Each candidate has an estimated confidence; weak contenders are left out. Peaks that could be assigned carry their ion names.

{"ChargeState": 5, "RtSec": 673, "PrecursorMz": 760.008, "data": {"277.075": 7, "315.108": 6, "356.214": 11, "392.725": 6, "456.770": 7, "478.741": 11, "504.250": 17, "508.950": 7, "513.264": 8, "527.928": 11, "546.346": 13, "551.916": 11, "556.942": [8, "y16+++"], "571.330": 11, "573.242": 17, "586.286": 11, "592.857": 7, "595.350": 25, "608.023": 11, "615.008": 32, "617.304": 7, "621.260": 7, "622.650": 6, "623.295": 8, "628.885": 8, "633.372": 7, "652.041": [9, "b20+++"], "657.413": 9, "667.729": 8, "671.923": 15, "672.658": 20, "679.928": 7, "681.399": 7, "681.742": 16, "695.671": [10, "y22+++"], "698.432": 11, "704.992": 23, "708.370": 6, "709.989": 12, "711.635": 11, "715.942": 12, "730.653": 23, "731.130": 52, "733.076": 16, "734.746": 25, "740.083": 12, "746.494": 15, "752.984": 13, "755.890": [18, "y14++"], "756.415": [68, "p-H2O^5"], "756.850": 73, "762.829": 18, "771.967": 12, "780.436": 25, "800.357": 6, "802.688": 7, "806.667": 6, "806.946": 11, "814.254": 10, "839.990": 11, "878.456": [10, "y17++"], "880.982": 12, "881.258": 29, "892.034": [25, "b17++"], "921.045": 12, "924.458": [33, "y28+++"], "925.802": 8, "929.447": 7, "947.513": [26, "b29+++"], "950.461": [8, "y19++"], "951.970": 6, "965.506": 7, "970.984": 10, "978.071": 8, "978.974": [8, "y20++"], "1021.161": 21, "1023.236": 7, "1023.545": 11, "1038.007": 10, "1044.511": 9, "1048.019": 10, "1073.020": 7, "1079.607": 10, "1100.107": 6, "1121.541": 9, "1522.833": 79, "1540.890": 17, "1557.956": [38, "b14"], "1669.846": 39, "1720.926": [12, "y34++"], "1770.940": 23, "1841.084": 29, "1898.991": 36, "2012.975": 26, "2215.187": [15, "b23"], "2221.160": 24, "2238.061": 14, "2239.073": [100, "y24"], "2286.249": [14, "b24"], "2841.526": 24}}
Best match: GAKVTAKQKLYKLQPGAGGGSSSAPAKEEPKSAPAKEE [likely, 75%]; or other [unlikely, 25%]
Observed mass: 3795.004 Da

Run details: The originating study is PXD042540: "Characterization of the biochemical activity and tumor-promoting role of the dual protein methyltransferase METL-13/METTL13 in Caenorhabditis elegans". Sample organism: Caenorhabditis elegans. The protease used was Glu-C.